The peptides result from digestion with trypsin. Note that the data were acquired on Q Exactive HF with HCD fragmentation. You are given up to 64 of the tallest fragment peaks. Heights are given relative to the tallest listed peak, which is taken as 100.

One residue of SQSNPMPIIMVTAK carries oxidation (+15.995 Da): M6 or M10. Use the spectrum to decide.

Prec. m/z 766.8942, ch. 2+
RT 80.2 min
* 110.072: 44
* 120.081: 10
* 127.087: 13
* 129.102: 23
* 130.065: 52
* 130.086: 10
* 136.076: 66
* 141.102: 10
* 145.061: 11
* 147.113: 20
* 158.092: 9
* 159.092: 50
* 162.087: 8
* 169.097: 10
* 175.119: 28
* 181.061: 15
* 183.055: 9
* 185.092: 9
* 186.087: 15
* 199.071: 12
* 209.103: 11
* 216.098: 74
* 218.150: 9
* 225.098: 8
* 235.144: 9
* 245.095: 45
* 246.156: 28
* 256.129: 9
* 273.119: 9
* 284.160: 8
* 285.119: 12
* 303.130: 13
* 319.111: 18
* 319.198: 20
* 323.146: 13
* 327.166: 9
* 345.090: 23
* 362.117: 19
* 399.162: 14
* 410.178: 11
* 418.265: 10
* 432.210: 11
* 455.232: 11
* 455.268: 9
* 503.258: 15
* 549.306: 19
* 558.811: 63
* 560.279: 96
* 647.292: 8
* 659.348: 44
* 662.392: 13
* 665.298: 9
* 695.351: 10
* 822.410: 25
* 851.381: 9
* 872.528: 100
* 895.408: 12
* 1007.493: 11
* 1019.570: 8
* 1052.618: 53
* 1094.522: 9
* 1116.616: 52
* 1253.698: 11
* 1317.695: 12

The modification is assigned to M6: SQSNPM[Oxidation]PIIMVTAK. Looking at y(5) at 549.306, y(6) at 662.392 and y(8) at 872.528, the match is with M6, not with M10.

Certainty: 99%
Fragment matches: 147.113 [y(1)], 218.150 [y(2)], 319.198 [y(3)], 418.265 [y(4)], 549.306 [y(5)], 662.392 [y(6)], 872.528 [y(8)], 1019.570 [y(9)], 1116.616 [y(10)], 558.811 [y(10)^2], 1317.695 [y(12)], 659.348 [y(12)^2], 216.098 [b(2)], 303.130 [b(3)], 129.102 [y(1)-H2O], 130.086 [y(1)-NH3], 1052.618 [y(10)-CH4SO], 1253.698 [y(12)-CH4SO], 199.071 [b(2)-NH3], 285.119 [b(3)-H2O], 399.162 [b(4)-H2O], 455.232 [int PM[Oxidation]PI], 455.268 [int PIIM]